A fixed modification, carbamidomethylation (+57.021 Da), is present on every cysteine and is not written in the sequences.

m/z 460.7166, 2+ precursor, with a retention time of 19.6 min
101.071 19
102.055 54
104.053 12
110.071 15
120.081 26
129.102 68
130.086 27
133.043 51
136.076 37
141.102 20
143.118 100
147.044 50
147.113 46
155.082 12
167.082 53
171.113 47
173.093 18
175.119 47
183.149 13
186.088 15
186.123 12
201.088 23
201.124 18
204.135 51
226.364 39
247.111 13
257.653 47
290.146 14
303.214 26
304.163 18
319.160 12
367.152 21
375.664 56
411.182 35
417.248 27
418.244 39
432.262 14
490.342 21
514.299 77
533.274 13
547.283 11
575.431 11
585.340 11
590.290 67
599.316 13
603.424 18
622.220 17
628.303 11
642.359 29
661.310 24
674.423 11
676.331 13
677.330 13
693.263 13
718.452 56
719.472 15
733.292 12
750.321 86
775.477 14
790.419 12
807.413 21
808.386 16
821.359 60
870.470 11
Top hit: VACGDDRK
Confidence: 99%
Modified residues: only the fixed ones; Formula: C35H61N13O14S; Calculated monoisotopic mass: 919.4182 Da; Precursor error: +0.5 ppm; Share of listed intensity explained: 40%; Bond coverage: 7 of 7; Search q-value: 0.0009; Protein: 14-3-3 protein theta (YWHAQ, P27348); Position in protein: 132-139; Species: Homo sapiens; Order not fixed by the main ion series: none
Marked peaks: a2 143.118, y6 750.321, y1-18 129.102, y5 590.290, y7 821.359, y6^2+ 375.664, immonium C(cam) 133.043, b2 171.113, y1 147.113, y3 418.244, y7^2+ 411.182, y1-17 130.086, y2 303.214, y6-17^2+ 367.152, y4 533.274, y6-17 733.292

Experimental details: The sample material stems from Homo sapiens. The study tests whether a molecular glue-based PROTAC (CV2a), linking a 14-3-3/ERα stabilizer to a VHL ligand, stabilizes the 14-3-3/ERα complex in cells. MCF7 cells were treated with vehicle (DMSO) or 10 µM CV2a for 6 or 24 h, and endogenous 14-3-3 was immunoprecipitated and its interactors were profiled by label-free LC-MS/MS. Pan-14-3-3 antibody immunoprecipitation from 1 mg lysate on protein A/G magnetic beads, on-bead trypsin digestion, C18 desalting; nanoLC C18 50 cm, 68 min gradient, Orbitrap Exploris 480, DDA HCD positive mode. Digestion was done with trypsin. Fragmentation was carried out by HCD, with Orbitrap Exploris 480 as the instrument.